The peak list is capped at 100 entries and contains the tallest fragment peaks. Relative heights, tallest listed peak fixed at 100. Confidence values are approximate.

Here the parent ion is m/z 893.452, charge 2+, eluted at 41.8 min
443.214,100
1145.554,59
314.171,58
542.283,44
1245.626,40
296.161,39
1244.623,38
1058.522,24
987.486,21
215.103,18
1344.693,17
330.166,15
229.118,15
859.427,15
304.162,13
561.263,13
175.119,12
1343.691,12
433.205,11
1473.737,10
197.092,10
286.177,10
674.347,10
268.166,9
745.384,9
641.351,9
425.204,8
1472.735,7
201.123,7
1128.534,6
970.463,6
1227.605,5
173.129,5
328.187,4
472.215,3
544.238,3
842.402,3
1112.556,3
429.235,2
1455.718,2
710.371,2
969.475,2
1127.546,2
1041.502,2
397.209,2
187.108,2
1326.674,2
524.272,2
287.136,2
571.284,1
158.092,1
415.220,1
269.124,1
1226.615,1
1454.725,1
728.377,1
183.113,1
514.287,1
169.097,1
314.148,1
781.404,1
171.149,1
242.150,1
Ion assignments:
443.214 → b4+
1145.554 → y10+
314.171 → b3+
542.283 → b5+
1245.626 → y11+ isotope
296.161 → b3-H2O+
1244.623 → y11+
1058.522 → y9+
987.486 → y8+
215.103 → b2+
1344.693 → y12+ isotope
330.166 → TVE internal
229.118 → VE internal
859.427 → y7+
304.162 → y2+
561.263 → y4+
175.119 → y1+
1343.691 → y12+
433.205 → y3+
1473.737 → y13+ isotope
197.092 → b2-H2O+
286.177 → a3+
674.347 → y5+
745.384 → y6+
641.351 → b6+
425.204 → b4-H2O+
1472.735 → y13+
201.123 → TV internal
1128.534 → y10-NH3+
970.463 → y8-NH3+
1227.605 → y11-NH3+
173.129 → TV-CO internal
328.187 → VEV internal
544.238 → y4-NH3+
842.402 → y7-NH3+
1112.556 → b11+
429.235 → TVEV internal
1455.718 → y13-NH3+
710.371 → b7-H2O+
969.475 → y8-H2O+
1127.546 → y10-H2O+
187.108 → a2+
1326.674 → y12-NH3+
524.272 → b5-H2O+
287.136 → y2-NH3+
158.092 → y1-NH3+
415.220 → a4+
1226.615 → y11-H2O+
1454.725 → y13-H2O+
728.377 → b7+
183.113 → TV-H2O internal
514.287 → a5+
314.148 → AQN internal
781.404 → b8-H2O+
242.150 → LQ internal
Interpretation: [+42.0106]-ATVEVVSAQNALQEER
Confidence: 99%
Molecular formula: C74H124N22O29
Cleavages seen: 14 of 15
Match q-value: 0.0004
Protein: Alanine and glutamic acid rich protein (Q949L6)
Protein positions: 2-17
Protein's organism: Beta vulgaris
Residues whose order the peaks leave open: A1-T2

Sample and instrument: Digestion protease: trypsin. Spectra from Orbitrap Fusion, fragmentation method HCD.